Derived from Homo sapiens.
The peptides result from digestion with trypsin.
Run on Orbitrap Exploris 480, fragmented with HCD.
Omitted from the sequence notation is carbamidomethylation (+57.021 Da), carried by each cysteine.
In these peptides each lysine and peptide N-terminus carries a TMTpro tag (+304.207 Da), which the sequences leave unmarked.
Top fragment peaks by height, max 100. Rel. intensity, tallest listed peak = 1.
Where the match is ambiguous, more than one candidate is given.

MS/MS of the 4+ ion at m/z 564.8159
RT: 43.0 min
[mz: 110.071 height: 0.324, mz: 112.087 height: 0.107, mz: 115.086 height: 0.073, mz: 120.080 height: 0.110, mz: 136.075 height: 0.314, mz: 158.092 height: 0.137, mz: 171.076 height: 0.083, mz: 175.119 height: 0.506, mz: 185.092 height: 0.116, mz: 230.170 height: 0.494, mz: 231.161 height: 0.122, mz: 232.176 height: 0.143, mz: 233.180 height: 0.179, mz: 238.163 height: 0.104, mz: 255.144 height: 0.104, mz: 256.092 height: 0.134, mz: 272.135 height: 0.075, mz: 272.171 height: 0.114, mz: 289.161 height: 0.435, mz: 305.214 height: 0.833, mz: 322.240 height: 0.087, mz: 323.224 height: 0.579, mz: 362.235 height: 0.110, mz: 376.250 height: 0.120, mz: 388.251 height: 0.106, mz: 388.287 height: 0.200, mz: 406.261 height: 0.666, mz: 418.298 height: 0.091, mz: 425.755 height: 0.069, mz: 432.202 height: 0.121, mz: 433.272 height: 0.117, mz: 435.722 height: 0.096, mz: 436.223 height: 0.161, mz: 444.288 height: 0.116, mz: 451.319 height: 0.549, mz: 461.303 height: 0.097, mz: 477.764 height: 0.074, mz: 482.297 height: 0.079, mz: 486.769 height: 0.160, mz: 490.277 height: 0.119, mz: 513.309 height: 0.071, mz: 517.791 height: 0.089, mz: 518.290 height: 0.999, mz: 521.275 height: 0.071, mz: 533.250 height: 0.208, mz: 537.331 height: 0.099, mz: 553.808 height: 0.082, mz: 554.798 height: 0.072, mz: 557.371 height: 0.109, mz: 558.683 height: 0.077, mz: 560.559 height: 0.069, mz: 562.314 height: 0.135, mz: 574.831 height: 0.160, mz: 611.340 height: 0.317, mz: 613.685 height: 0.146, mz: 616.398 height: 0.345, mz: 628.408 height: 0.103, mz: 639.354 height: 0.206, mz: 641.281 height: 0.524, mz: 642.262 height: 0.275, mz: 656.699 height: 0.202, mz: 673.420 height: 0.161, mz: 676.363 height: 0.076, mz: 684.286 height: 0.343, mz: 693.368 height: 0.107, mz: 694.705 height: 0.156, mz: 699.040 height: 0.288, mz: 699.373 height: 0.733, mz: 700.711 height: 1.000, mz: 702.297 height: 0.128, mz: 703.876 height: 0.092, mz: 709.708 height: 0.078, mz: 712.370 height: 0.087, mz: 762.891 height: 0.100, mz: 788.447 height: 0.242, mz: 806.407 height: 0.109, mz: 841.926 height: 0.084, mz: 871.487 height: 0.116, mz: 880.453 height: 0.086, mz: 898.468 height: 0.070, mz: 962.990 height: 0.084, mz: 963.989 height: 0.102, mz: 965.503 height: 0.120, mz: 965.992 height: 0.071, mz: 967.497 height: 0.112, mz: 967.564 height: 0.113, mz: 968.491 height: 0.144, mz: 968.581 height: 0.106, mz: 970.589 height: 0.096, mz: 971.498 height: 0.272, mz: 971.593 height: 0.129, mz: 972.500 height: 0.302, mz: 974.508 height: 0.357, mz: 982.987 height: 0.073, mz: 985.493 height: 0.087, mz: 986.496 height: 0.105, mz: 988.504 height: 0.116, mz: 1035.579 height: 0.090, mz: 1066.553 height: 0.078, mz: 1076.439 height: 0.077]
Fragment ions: 175.119 is y1+ +R; 289.161 is y2+ +N; 425.755 is y4++ +KE; 490.277 is y5++ +E; 554.798 is y6++ +E; 611.340 is y7++ +I; 712.370 is y9++ +SD; 762.891 is y10++ +T; 806.407 is y11++ +S; 841.926 is y12++ +A; 898.468 is y13++ +L; 231.161 is b1++ +R; 323.224 is b3++ +LA; 1035.579 is b7+; 518.290 is b7++; 574.831 is b8++ +I; 639.354 is b9++ +E; 703.876 is b10++ +E; 613.685 is b11+++ +K; 656.699 is b12+++ +E; 158.092 is y1-NH3+; 272.135 is y2-NH3+; 557.371 is b2-NH3+; 628.408 is b3-NH3+; 560.559 is parent-NH3++++; 112.087 is imm R-NH3; 305.214 is whole tag
Best candidate: RLASTSDIEEKENR - confident
Intensity explained: 31% | Cleavages seen: 12 of 13 | Protein match: Protein phosphatase 1 regulatory subunit 12A (PPP1R12A, O14974) | Protein positions: 504-517 | Precursor neutral mass: 2255.234 Da | Residues the ladder does not order: S6-D7